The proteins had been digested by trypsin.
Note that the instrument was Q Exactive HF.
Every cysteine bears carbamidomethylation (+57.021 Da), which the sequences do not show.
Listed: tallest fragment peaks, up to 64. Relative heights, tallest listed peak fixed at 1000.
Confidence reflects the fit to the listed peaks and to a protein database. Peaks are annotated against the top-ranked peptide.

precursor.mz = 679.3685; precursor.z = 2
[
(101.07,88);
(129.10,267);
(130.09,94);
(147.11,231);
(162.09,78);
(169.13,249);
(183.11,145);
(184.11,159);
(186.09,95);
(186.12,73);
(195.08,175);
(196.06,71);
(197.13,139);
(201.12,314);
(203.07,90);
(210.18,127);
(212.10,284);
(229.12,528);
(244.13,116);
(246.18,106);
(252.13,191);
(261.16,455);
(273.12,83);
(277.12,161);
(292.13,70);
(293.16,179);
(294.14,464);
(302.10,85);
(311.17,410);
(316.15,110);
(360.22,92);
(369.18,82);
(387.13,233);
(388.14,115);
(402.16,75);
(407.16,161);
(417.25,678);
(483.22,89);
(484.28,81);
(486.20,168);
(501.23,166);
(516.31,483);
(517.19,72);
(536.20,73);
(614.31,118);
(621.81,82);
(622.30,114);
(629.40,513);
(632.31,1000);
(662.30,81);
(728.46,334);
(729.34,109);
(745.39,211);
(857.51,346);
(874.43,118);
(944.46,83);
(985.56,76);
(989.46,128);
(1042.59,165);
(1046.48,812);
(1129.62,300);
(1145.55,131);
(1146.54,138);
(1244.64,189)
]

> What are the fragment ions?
{"147.11": "y1", "261.16": "y2", "360.22": "y3", "417.25": "y4", "516.31": "y5", "629.40": "y6", "728.46": "y7", "857.51": "y8", "985.56": "y9", "1042.59": "y10", "1129.62": "y11", "1244.64": "y12", "229.12": "b2", "316.15": "b3", "501.23": "b5", "729.34": "b7", "129.10": "y1-H2O", "130.09": "y1-NH3", "244.13": "y2-NH3", "484.28": "y9-H2O++", "483.22": "b5-H2O", "201.12": "a2", "186.09": "internal GQ", "203.07": "internal DS", "273.12": "internal SGQ", "388.14": "internal DSGQ", "402.16": "internal SGQE", "101.07": "imm. Q"}

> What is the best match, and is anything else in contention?
1. IDSGQEVIVGVNK (99%)